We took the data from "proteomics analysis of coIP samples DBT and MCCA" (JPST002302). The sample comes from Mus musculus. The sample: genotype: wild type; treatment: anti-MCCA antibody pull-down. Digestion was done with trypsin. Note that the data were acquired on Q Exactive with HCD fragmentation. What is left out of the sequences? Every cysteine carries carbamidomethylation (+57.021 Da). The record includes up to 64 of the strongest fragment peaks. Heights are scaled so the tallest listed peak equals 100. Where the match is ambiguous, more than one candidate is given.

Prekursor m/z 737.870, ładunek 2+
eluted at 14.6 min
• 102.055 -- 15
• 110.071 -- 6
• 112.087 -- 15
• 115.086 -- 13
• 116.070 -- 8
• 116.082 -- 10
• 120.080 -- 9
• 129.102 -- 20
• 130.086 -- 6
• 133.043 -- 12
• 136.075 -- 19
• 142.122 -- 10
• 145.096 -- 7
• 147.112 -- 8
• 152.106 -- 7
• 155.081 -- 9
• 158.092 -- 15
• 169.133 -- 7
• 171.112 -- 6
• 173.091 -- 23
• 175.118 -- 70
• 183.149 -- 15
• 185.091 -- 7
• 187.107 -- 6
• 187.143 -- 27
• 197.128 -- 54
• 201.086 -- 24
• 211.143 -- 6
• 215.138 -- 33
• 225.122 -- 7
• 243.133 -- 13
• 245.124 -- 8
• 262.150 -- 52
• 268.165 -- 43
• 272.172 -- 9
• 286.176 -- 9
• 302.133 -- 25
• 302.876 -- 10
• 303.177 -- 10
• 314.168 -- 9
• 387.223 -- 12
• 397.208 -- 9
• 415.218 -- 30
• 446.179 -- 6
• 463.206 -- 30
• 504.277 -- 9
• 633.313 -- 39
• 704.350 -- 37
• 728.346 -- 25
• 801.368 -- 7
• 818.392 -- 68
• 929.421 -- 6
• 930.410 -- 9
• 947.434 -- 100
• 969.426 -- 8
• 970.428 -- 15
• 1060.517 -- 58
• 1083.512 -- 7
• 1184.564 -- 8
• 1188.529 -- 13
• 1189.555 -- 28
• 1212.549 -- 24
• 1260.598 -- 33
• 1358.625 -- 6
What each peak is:
102.06 imm E
112.09 imm R-17
133.04 imm C(cam)
145.10 internal TA-28
155.08 internal TA-18
158.09 y1-17
173.09 internal TA
175.12 y1
187.14 a2
197.13 b2-18
201.09 internal AE
215.14 b2
225.12 internal EI-18
243.13 internal EI
268.17 b3-18
286.18 b3
302.13 internal TAE
303.18 y2
314.17 internal AEI
387.22 a4
397.21 b4-18
415.22 b4
446.18 y3-17
463.21 y3
633.31 y4
704.35 y5
801.37 y6-17
818.39 y6
929.42 y7-18
930.41 y7-17
947.43 y7
1060.52 y8
1189.56 y9
1260.60 y10
Best candidate: LTAEIENAK(ac)CQR
Posterior probability: 90%
Mods: acetylation on K9; Monoisotopic mass: 1473.7246 Da; Explained intensity: 71%; Bonds covered: 10 of 11; Protein match: Keratin, type II cuticular Hb5 (Krt85, Q9Z2T6); Protein positions: 349-360; Taxon: Mus musculus; Measured neutral mass: 1473.725 Da; Residues the ladder does not order: L1-T2